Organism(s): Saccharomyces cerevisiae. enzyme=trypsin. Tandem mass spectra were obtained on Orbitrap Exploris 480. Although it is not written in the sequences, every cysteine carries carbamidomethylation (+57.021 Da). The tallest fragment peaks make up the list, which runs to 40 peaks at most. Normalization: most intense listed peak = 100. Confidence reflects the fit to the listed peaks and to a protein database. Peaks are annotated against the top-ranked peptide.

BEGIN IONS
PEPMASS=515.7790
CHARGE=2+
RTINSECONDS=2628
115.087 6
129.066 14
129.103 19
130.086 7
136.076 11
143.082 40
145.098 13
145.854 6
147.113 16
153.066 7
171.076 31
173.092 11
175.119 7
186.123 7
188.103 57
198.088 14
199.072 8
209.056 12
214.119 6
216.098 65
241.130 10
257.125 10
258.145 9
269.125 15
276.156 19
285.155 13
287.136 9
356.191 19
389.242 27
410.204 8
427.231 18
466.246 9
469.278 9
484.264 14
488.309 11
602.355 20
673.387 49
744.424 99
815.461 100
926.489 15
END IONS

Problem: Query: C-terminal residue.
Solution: It is lysine (K).

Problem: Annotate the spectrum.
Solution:
y1+ +K: 147.11
y2+ +E: 276.16
y3+ +I: 389.24
y4+ +V: 488.31
y5+ +N: 602.36
y6+ +A: 673.39
y7+ +A: 744.42
y8+ +A: 815.46
b2+ +NT: 216.10
b3+ +A: 287.14
y1-H2O+: 129.10
y1-NH3+: 130.09
y2-H2O+: 258.15
b2-H2O+: 198.09
b2-NH3+: 199.07
b3-H2O+: 269.13
a2+: 188.10
internal AA-CO: 115.09
internal AA: 143.08
internal TA-CO: 145.10
internal TA: 173.09
internal NV-CO: 186.12
internal NV: 214.12
internal AAN: 257.13
internal ANV: 285.16
internal AANV: 356.19

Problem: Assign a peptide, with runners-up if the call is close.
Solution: NTAAANVIEK
Confidence in the match: 0.99

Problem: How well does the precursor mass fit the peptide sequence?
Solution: Computed m/z 515.7800, giving -2.0 ppm error.